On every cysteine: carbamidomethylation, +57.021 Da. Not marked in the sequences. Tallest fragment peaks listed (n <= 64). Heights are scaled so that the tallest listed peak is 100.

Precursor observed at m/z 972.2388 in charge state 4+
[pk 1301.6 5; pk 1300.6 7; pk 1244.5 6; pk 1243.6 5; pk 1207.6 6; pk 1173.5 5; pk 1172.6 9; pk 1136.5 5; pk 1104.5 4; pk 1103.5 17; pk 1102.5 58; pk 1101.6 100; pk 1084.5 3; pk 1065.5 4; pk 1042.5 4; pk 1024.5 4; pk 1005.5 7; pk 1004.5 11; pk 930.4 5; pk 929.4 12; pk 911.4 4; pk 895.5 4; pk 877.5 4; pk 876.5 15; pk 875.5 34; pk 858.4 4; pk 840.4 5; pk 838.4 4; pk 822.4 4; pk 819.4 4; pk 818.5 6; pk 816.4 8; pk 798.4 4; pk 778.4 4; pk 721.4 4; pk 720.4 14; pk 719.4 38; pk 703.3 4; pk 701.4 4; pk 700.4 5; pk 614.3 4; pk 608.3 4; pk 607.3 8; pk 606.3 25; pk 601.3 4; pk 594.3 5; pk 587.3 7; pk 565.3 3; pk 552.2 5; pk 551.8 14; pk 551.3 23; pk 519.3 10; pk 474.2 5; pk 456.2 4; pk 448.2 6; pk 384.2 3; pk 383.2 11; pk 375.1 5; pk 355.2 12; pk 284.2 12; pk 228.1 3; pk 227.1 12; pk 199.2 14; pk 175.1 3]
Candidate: LISDGDVSAAISCAFAGTNIHALMGIGAAPEGVISAAAMR, very likely
Mass error: +1.0 ppm; Cleavages seen: 18 of 39; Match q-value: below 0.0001; From protein: D-fructose 1,6-bisphosphatase class 2/sedoheptulose 1,7-bisphosphatase (Tery_0948, Q117I5)
Ions assigned: 175.1 -> y1 +R; 448.2 -> y4 +AAM; 519.3 -> y5 +A; 606.3 -> y6 +S; 719.4 -> y7 +I; 818.5 -> y8 +V; 875.5 -> y9 +G; 1004.5 -> y10 +E; 1101.6 -> y11 +P; 551.3 -> y11 2+; 1172.6 -> y12 +A; 1243.6 -> y13 +A; 1300.6 -> y14 +G; 227.1 -> b2 +LI; 601.3 -> b6; 700.4 -> b7 +V; 858.4 -> b9 +SA; 929.4 -> b10 +A; 1042.5 -> b11 +I; 1084.5 -> y11-NH3; 840.4 -> b9-H2O; 911.4 -> b10-H2O; 1024.5 -> b11-H2O; 199.2 -> a2; 607.3 -> y6 M+1; 720.4 -> y7 M+1; 819.4 -> y8 M+1; 876.5 -> y9 M+1; 930.4 -> b10 M+1; 1005.5 -> y10 M+1; 1102.5 -> y11 M+1; 1173.5 -> y12 M+1; 1301.6 -> y14 M+1

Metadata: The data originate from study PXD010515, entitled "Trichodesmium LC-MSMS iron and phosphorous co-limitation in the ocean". The material is from Trichodesmium erythraeum IMS101. Recorded for this sample: strain: IMS101. Digestion: trypsin. Analysis was carried out on Orbitrap Fusion. MS2 resolution: low (0.5 m/z tolerance).